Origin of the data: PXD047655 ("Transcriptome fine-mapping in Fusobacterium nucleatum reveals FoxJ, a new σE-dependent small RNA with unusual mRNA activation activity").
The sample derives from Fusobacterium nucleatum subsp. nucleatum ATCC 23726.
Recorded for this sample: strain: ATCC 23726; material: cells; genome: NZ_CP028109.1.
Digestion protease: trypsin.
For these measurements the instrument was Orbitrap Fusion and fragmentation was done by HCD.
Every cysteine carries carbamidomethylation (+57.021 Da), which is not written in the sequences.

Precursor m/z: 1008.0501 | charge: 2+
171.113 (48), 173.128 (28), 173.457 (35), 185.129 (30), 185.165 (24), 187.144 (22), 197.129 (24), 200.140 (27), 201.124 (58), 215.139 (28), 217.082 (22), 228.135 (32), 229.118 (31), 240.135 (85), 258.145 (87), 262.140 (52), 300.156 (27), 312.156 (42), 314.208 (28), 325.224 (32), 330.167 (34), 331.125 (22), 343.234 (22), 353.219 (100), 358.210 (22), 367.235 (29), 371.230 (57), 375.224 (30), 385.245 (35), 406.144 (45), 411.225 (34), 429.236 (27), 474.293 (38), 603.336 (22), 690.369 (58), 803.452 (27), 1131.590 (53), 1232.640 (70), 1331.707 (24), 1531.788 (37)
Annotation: 171.11: b2, 173.13: int SL-28, 185.13: int IA, 201.12: int SL, 217.08: int SE, 229.12: int EV, 240.14: b3-18, 258.15: b3, 262.14: y2, 300.16: int AEV, 312.16: int EVT-18, 314.21: int SLI, 330.17: int EVT, 331.13: int TGGD, 343.23: a4, 353.22: b4-18, 371.23: b4, 375.22: y3, 385.25: int SLIA, 429.24: int VLSE, 474.29: y4, 603.34: y5, 690.37: y6, 803.45: y7, 1131.59: y11, 1232.64: y12, 1331.71: y13, 1531.79: y15
Proposed peptide: AVSLIAEVTGGDVLSEVIDK
Conf.: firm
Modifications: none; Molecular formula: C88H151N21O32; Calculated mass: 2014.0834 Da; Share of listed intensity explained: 77%; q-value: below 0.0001; Source protein: Phenylalanine--tRNA ligase beta subunit (pheT, D5RE82); Location: 377-396; Order taken from the database: A1-V2, A6-E7, G10-V13, D19-K20